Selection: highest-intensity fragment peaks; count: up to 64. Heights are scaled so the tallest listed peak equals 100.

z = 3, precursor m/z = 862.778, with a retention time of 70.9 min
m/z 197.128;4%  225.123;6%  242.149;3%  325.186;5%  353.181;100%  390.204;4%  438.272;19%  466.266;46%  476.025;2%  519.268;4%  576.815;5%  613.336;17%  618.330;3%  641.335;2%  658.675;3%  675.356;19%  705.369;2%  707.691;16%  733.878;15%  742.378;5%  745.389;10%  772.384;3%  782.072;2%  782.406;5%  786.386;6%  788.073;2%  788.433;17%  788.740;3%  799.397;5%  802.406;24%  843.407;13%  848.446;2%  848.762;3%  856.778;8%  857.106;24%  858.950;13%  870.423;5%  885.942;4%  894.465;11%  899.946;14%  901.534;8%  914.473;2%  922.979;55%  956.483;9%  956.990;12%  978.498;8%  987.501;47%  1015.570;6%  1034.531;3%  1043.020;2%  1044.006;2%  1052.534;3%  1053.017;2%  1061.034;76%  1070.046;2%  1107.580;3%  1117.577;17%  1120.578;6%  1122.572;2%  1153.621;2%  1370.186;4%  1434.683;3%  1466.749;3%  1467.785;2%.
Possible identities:
#1 [Gln->pyro-Glu]-QLQIFEGAIHGQEHNLLGVAWSR (99%)
Calculated mass: 2585.3139 Da; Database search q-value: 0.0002; Taxon: Schizosaccharomyces pombe; Order taken from the database: Q1-L2, W21-R23
Marked peaks: 197.128 a2, 225.123 b2, 242.149 internal LQ, 325.186 a3, 353.181 b3, 390.204 internal IFE, 438.272 a4, 466.266 b4, 519.268 y4, 576.815 y10^2, 613.336 b5, 618.330 y5, 641.335 y11^2, 675.356 y6, 705.369 y12^2, 733.878 y13^2, 742.378 b6, 745.389 y20^3, 786.386 b14^2, 788.073 y21^3, 788.433 y7, 799.397 b7, 802.406 y14^2, 843.407 b15^2, 856.778 parent-H2O^3, 857.106 parent-NH3^3, 858.950 y15^2, 870.423 b8, 894.465 y16^2, 899.946 b16^2, 901.534 y8, 914.473 y17-NH3^2, 922.979 y17^2, 956.483 b17^2, 956.990 b17^2 iso1, 978.498 y18-H2O^2, 987.501 y18^2, 1015.570 y9, 1034.531 b19^2, 1052.534 y19-NH3^2, 1061.034 y19^2, 1070.046 b20^2, 1117.577 y20^2, 1120.578 b10, 1434.683 b13, 1466.749 y13

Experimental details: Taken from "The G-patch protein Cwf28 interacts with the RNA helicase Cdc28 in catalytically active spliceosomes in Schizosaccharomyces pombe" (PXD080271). Organism of origin: Schizosaccharomyces pombe. The study asks which proteins associate with the essential fission yeast G-patch protein Cwf28, to place it within the spliceosome. Native Cwf28-containing complexes were isolated by tandem affinity purification from a TAP-tagged strain and identified by LC-MS/MS. Two biological replicates were each measured in technical duplicate, with no control pulldown. Conditions of this sample: strain: h- cwf28-TAP::KanMX4; genotype: Cwf28 C-terminally TAP-tagged; material: tandem affinity purification eluate from cells; treatment: bait: Cwf28-TAP; medium: YE + 5S, 32 °C; extract: tandem affinity purification, tryptic digest. The digestion used trypsin. Spectra were recorded on LTQ Orbitrap Elite using HCD fragmentation.